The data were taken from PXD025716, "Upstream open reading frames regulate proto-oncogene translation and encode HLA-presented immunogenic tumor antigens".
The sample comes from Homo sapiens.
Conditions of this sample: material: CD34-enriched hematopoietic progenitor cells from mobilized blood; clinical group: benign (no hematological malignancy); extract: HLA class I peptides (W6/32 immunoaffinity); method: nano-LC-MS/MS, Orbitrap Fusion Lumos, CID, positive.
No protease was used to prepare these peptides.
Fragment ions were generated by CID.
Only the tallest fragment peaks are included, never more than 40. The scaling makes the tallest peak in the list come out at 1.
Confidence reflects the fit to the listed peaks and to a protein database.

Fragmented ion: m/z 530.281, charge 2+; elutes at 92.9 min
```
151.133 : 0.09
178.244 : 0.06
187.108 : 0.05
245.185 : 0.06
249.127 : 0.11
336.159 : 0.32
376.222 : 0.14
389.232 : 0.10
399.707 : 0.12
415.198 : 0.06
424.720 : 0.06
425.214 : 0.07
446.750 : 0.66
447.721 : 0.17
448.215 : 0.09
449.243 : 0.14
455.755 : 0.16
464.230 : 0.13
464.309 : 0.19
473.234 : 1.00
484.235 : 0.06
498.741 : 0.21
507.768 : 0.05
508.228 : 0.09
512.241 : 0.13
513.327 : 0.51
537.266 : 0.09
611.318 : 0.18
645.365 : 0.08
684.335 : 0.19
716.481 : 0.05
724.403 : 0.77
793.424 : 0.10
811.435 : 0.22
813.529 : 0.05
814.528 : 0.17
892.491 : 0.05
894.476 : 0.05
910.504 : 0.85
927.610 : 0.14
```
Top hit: IWDPVLSVM
Conf.: confident, 99%
PTMs: none; Elemental formula: C50H78N10O13S; Intensity explained: 37%; Bond coverage: 5 of 8; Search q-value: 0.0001; Protein match: Stomatin-like protein 1 (STOML1, Q9UBI4); Position in protein: 149-157; Protein's organism: Homo sapiens
Peaks accounted for:
```
151.133 : 0.09 ?
178.244 : 0.06 ?
187.108 : 0.05 ?
245.185 : 0.06 ?
249.127 : 0.11 y2
336.159 : 0.32 y3
376.222 : 0.14 ?
389.232 : 0.10 ?
399.707 : 0.12 ?
415.198 : 0.06 b3
424.720 : 0.06 ?
425.214 : 0.07 ?
446.750 : 0.66 ?
447.721 : 0.17 ?
448.215 : 0.09 ?
449.243 : 0.14 y4
455.755 : 0.16 ?
464.230 : 0.13 ?
464.309 : 0.19 ?
473.234 : 1.00 ?
484.235 : 0.06 ?
498.741 : 0.21 ?
507.768 : 0.05 ?
508.228 : 0.09 ?
512.241 : 0.13 ?
513.327 : 0.51 ?
537.266 : 0.09 ?
611.318 : 0.18 b5
645.365 : 0.08 y6
684.335 : 0.19 ?
716.481 : 0.05 ?
724.403 : 0.77 b6
793.424 : 0.10 b7-H2O
811.435 : 0.22 b7
813.529 : 0.05 ?
814.528 : 0.17 ?
892.491 : 0.05 b8-H2O
894.476 : 0.05 ?
910.504 : 0.85 b8
927.610 : 0.14 ?
```